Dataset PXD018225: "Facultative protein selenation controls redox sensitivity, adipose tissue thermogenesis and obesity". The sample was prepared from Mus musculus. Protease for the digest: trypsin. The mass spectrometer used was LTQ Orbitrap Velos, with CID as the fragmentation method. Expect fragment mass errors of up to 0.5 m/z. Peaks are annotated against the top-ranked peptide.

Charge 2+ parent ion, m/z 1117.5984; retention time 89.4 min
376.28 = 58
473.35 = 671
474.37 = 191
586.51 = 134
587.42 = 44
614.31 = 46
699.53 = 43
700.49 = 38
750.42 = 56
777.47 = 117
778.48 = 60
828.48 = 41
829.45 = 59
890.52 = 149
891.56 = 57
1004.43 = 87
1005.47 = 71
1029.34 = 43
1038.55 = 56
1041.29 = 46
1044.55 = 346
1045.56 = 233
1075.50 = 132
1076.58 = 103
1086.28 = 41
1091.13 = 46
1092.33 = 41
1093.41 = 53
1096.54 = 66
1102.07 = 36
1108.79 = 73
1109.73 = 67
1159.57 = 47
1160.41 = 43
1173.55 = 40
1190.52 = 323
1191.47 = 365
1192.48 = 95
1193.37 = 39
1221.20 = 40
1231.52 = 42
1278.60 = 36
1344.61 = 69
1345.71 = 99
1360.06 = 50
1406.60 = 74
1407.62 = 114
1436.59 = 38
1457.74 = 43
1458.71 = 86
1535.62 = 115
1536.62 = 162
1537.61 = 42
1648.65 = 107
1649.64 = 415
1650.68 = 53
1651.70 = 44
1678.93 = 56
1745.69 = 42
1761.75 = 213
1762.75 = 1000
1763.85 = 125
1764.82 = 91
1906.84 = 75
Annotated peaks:
376.28 y1 +K(+229.16)
473.35 y2 +P
586.51 y3 +L
699.53 y4 +L
828.48 y5 +E
1044.55 y7 +SE
1159.57 y8 +D
1344.61 y10 +NA
1457.74 y11 +L
614.31 b3 +(+229.16)-VC(+125.05)G
777.47 b4 +Y
890.52 b5 +L
1004.43 b6 +N
1075.50 b7 +A
1190.52 b8 +D
1406.60 b10 +SE
1535.62 b11 +E
1648.65 b12 +L
1761.75 b13 +L
1173.55 b8-17
1108.79 parent-18^2
474.37 y2 13C
587.42 y3 13C
778.48 b4 13C
891.56 b5 13C
1045.56 y7 13C
1076.58 b7 13C
1160.41 y8 13C
Leading candidate: (+229.16)-VC(+125.05)GYLNADSEELLPK(+229.16) [confident, 99%]
Mods: a TMT 6/10/11-plex tag on the N-terminus, N-ethylmaleimide on C2 and a TMT 6/10/11-plex tag on K15
Formula: C94[13C]8H162N20[15N]2O31S
Monoisotopic mass: 2233.1706 Da
Backbone bonds with an ion: 11 of 14
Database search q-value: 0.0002
Protein match: Disintegrin and metalloproteinase domain-containing protein 17 (Adam17, Q9Z0F8)
Position in protein: 183-197
Organism: Mus musculus
Residues the ladder does not order: V1-G3, S9-E10